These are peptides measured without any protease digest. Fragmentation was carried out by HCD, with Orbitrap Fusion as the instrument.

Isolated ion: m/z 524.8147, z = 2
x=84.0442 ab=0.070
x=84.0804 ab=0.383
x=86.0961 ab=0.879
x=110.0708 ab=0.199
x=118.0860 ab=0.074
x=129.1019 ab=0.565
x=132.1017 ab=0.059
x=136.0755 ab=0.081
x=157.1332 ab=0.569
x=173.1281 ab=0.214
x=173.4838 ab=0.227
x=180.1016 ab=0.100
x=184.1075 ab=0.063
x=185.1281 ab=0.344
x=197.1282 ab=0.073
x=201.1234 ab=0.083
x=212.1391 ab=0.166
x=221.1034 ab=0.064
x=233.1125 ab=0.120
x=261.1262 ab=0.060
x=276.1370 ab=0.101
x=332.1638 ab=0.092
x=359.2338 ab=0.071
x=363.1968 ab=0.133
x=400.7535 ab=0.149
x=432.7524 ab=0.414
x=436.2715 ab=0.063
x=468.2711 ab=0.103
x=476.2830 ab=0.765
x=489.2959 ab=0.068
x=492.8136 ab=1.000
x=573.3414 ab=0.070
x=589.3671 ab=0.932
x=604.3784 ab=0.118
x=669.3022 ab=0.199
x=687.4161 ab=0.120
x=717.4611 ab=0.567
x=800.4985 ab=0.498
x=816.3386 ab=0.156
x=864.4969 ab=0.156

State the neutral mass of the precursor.
1047.615 Da; that is (m/z − 1.00728) times 2.

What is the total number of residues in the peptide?
Residue count: 9.

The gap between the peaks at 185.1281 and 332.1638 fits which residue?
Subtraction gives 147.0357, which matches the residue mass of methionine (M) with oxidation (147.0354).

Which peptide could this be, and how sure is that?
ALM[+15.9949]KLSTRL
How sure: firm

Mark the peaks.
[(84.0804, "immonium K-NH3"), (86.0961, "immonium L/I"), (132.1017, "y1+"), (157.1332, "a2+"), (173.1281, "int. LS-CO"), (185.1281, "b2+"), (201.1234, "int. LS"), (261.1262, "int. LM[+15.9949]"), (276.1370, "int. M[+15.9949]K"), (332.1638, "b3+"), (359.2338, "y6++"), (400.7535, "y7-CH4SO++"), (432.7524, "y7++"), (476.2830, "y4+"), (489.2959, "y8++"), (492.8136, "p-CH4SO++"), (573.3414, "b5+"), (589.3671, "y5+"), (717.4611, "y6+"), (800.4985, "y7-CH4SO+"), (864.4969, "y7+")]

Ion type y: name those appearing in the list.
y1, y4, y5, y6, y7 and y8.